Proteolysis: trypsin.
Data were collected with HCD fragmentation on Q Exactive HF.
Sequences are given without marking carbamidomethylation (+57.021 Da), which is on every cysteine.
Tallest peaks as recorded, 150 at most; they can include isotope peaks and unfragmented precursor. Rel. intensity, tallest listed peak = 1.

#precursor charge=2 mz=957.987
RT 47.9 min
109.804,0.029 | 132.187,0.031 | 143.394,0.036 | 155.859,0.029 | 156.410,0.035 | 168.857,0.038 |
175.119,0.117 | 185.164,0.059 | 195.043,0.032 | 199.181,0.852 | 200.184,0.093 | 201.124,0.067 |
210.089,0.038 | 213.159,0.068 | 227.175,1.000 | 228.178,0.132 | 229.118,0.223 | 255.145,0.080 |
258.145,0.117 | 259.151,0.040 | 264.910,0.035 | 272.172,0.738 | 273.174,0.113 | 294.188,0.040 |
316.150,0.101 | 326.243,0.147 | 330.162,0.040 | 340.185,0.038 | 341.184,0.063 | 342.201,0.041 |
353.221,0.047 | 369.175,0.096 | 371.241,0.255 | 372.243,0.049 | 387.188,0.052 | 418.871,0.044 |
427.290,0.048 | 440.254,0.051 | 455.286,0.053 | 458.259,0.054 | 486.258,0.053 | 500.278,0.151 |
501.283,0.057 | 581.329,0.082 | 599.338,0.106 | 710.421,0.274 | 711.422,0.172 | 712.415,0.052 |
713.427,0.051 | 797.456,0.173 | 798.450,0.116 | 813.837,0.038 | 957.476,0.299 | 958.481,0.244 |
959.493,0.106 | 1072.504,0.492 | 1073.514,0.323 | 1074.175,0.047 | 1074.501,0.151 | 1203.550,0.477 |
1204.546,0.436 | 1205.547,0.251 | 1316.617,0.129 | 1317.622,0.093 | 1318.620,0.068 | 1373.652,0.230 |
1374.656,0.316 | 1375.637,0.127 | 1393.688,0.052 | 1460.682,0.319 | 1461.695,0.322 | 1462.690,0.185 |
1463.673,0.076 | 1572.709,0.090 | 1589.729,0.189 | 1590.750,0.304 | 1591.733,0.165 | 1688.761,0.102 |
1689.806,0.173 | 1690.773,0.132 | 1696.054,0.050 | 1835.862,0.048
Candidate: LIVESGLMDCSPIEVPR (99%)
Modifications: only the fixed ones
Chemical formula: C82H139N21O27S2
Calculated monoisotopic mass: 1913.9591 Da
Bonds covered: 13 of 16
Order not shown by the fragments: D9-C10, P12-I13
Assignments: 175.119 (y1); 185.164 (int(IV-28)); 199.181 (a2); 200.184 (a2+i); 201.124 (int(VE-28)); 213.159 (int(IV)); 227.175 (b2); 228.178 (b2+i); 229.118 (int(VE)); 255.145 (y2-17); 258.145 (int(SGL)); 259.151 (int(SGL)+i); 272.172 (y2); 273.174 (y2+i); 316.150 (int(VES)); 326.243 (b3); 340.185 (int(PIE)); 342.201 (int(IVE)); 371.241 (y3); 372.243 (y3+i); 387.188 (int(ESGL)); 427.290 (a4); 455.286 (b4); 500.278 (y4); 501.283 (y4+i); 581.329 (b6-18); 599.338 (b6); 710.421 (y6); 711.422 (y6+i); 712.415 (b7); 797.456 (y7); 1072.504 (y9); 1073.514 (y9+i); 1203.550 (y10); 1204.546 (y10+i); 1205.547 (y10+2i); 1373.652 (y12); 1374.656 (y12+i); 1460.682 (y13); 1461.695 (y13+i); 1462.690 (y13+2i); 1572.709 (y14-17); 1589.729 (y14)